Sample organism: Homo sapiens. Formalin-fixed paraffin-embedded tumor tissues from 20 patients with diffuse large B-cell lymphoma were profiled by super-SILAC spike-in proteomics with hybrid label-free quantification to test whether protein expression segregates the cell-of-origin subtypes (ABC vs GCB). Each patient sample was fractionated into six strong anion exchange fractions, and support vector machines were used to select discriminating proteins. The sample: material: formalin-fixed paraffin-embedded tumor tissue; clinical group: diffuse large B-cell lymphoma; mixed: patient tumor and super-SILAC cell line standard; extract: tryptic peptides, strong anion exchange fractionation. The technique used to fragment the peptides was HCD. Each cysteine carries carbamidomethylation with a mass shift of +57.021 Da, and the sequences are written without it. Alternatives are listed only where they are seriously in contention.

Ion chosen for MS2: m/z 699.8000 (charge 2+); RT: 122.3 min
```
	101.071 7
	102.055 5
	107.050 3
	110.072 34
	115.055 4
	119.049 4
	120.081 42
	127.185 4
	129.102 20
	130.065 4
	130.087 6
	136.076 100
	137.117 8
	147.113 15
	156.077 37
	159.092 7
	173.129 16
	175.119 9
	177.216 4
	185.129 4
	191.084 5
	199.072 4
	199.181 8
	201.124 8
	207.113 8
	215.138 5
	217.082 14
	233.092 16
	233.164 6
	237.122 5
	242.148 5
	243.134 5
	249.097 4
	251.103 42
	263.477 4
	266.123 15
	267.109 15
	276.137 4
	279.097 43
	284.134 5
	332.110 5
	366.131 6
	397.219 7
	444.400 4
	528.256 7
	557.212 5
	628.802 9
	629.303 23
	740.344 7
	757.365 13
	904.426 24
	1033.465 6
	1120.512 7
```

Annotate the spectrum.
136.076 imm(Y); 279.097 b2; 120.081 imm(F); 251.103 a2; 156.077 y1; 110.072 imm(H); 904.426 y7; 629.303 y5; 267.109 y2-NH3; 266.123 y2-H2O; 217.082 internal-SE; 757.365 y6; 101.071 imm(Q); 397.219 y3; 740.344 y6-NH3; 1120.512 y9; 528.256 y4; 366.131 b3; 1033.465 y8; 102.055 imm(E); 242.148 internal-LQ; 284.134 y2; 332.110 internal-DSE; 199.072 internal-SE-H2O

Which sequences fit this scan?
YDSEFQTMLQH
P(correct): 90%

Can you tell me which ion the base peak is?
It is imm(Y) at m/z 136.076: the immonium ion of tyrosine.

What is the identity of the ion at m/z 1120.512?
The signal at m/z 1120.512 corresponds to y9, namely the last 9 residues (SEFQTMLQH), charge 1+.